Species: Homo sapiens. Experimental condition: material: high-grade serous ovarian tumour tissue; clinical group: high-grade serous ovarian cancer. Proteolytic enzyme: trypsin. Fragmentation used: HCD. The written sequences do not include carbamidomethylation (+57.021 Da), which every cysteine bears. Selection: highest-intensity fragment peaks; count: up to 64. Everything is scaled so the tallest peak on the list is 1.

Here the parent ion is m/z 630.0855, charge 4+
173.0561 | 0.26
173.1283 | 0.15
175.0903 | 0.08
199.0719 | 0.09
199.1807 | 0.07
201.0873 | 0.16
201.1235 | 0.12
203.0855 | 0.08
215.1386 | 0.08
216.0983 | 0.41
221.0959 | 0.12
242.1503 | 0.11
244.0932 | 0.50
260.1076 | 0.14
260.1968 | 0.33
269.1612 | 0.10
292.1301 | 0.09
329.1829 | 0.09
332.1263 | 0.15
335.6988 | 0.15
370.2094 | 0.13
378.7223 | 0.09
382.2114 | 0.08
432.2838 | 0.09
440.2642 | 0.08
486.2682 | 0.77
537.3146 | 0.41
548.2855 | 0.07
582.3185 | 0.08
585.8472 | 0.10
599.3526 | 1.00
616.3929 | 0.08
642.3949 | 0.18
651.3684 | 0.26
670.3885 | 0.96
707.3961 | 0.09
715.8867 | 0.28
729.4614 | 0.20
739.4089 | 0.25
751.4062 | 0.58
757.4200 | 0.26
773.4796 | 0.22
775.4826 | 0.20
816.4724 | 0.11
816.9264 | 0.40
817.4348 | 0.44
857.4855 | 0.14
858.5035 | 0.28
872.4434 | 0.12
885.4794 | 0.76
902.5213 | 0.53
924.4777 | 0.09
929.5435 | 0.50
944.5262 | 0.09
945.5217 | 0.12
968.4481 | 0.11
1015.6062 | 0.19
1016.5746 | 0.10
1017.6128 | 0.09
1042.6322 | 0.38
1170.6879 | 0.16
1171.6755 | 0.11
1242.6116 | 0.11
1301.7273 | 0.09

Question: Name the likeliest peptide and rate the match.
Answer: RLTDLASQMAEMQLAELRAEIK
Confidence in the match: 0.99

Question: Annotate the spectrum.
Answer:
y2: 260.1968
y6: 729.4614
y7: 858.5035
y8: 929.5435
y9: 1042.6322
y10: 1170.6879
y10++: 585.8472
y11: 1301.7273
y11++: 651.3684
y12++: 715.8867
y13++: 751.4062
y14++: 816.9264
y16++: 924.4777
b4: 486.2682
b5: 599.3526
b6: 670.3885
b6++: 335.6988
b7: 757.4200
b8: 885.4794
y15-NH3++: 872.4434
b7-H2O: 739.4089
b7-H2O++: 370.2094
a6: 642.3949
a8: 857.4855
internal MA-CO: 175.0903
internal AE: 201.0873
internal MA: 203.0855
internal LT: 215.1386
internal SQ: 216.0983
internal QL: 242.1503
internal QM: 260.1076
internal MAE: 332.1263
y14++ M+1: 817.4348

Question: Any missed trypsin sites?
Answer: The missed-cleavage count is 2, with no cut after R1 and R18.